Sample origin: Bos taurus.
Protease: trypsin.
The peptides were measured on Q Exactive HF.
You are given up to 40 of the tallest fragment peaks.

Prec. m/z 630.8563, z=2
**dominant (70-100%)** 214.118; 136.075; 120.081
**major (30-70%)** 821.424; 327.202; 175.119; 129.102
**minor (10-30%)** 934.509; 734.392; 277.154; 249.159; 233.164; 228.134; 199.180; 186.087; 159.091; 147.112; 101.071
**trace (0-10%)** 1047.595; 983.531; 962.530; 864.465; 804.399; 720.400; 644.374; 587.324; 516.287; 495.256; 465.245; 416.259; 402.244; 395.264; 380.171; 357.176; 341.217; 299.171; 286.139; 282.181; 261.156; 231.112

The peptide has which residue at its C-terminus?
R (arginine).

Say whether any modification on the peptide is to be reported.
Negative.

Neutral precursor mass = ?
Using (m/z − 1.00728) × 2, the mass is 1259.698 Da.

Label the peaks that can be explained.
y1 +R 175.119
y3 +NL 402.244
y4 +N 516.287
y5 +A 587.324
y6 +F 734.392
y7 +S 821.424
y8 +I 934.509
y9 +L 1047.595
b2 +VN 214.118
b3 +L 327.202
y7-NH3 804.399
int AN 186.087
int NL 228.134
int NLI 341.217
immonium F 120.081

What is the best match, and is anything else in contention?
VNLISFANNLR - confident

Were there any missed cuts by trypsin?
No missed cleavages.